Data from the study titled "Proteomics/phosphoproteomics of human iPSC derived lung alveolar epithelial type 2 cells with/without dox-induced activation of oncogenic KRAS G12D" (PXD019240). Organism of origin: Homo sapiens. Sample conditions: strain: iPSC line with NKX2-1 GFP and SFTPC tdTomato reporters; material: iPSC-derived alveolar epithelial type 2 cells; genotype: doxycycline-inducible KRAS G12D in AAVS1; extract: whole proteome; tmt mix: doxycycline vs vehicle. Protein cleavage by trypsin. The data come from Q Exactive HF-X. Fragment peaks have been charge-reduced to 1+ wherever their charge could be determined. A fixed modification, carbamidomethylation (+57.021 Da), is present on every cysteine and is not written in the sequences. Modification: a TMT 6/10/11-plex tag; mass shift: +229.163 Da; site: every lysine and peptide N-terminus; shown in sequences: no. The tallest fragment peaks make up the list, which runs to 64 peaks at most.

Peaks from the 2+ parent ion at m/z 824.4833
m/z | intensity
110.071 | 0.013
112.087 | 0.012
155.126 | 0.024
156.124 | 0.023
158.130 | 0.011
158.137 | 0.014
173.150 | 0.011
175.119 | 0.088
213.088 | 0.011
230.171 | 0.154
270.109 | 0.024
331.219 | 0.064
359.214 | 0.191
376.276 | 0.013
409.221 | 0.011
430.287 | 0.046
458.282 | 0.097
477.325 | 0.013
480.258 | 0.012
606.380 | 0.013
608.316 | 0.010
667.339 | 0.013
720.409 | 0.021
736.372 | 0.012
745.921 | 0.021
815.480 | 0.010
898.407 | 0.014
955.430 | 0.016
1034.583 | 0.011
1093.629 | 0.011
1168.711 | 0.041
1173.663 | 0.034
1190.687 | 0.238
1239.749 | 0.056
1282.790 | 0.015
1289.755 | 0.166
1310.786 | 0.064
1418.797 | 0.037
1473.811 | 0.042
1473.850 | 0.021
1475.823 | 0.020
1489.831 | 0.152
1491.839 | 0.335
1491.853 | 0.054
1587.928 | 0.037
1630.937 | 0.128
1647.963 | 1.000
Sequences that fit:
  EVPKQQAAYR - 0.99
Mods: only the fixed ones | Monoisotopic mass: 1646.9510 Da | Precursor mass error: +0.6 ppm | Matched intensity: 69% | Bond coverage: 9 of 9 | Protein: Protein RCC2 (RCC2, Q9P258) | Taxon: Homo sapiens | Precursor neutral mass: 1646.952 Da | Residues whose order the peaks leave open: none
Fragment ions:
  112.087 immonium R-NH3
  175.119 y_1
  230.171 intact tag
  331.219 a_1
  359.214 b_1
  409.221 y_3
  430.287 a_2
  458.282 b_2
  480.258 y_4
  608.316 y_5
  736.372 y_6
  815.480 parent-H2O^2
  1093.629 y_7
  1168.711 b_6
  1173.663 y_8-NH3
  1190.687 y_8
  1239.749 b_7
  1282.790 a_8
  1289.755 y_9
  1310.786 b_8
  1473.850 b_9
  1647.963 parent